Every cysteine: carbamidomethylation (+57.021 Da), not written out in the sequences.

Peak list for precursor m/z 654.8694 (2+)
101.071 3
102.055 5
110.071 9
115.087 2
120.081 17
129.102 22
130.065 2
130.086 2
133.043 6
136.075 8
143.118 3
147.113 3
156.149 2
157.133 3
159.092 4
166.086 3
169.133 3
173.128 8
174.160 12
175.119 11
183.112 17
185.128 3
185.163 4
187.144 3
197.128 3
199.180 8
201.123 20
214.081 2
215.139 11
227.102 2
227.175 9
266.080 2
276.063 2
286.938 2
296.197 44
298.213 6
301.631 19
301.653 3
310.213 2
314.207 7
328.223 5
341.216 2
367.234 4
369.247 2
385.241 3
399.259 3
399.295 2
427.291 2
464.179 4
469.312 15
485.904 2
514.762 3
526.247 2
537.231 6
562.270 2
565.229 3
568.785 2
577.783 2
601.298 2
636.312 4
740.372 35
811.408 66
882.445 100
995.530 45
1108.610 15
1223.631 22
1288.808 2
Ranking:
1. VTLLAASPAYFR (confidence 99%)
Modifications: none
Elemental formula: C62H97N15O16
Theoretical neutral mass: 1307.7238 Da
Precursor mass error: +0.4 ppm
Share of listed intensity explained: 71%
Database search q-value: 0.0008
Protein: Spondin-1 (spon1.S, A0A974CXS1)
Species: Xenopus laevis
Precursor neutral mass: 1307.724 Da
Stretches of unproven order: V1-T2, S7-F11
Explained peaks: 175.119 -> y1, 740.372 -> y6, 811.408 -> y7, 882.445 -> y8, 995.530 -> y9, 1108.610 -> y10, 201.123 -> b2, 314.207 -> b3, 427.291 -> b4, 636.312 -> y5-NH3, 183.112 -> b2-H2O, 296.197 -> b3-H2O, 173.128 -> a2, 399.295 -> a4, 157.133 -> int. LA-CO, 185.128 -> int. LA, 187.144 -> int. TL-CO, 197.128 -> int. TL-H2O, 199.180 -> int. LL-CO, 215.139 -> int. TL, 227.175 -> int. LL, 298.213 -> int. LLA, 310.213 -> int. TLL-H2O, 328.223 -> int. TLL, 369.247 -> int. LLAA, 399.259 -> int. TLLA, 120.081 -> imm(F), 136.075 -> imm(Y)

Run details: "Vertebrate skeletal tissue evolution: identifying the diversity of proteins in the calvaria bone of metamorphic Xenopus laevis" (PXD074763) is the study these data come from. Derived from Xenopus laevis. Conditions of this sample: material: calvaria bone (frontoparietal); time: stage NF60 (metamorphic tadpole). Proteolytic enzyme: trypsin. The mass spectrometer was Q Exactive HF-X. Fragments with a clear isotope pattern were recalculated as singly charged ions.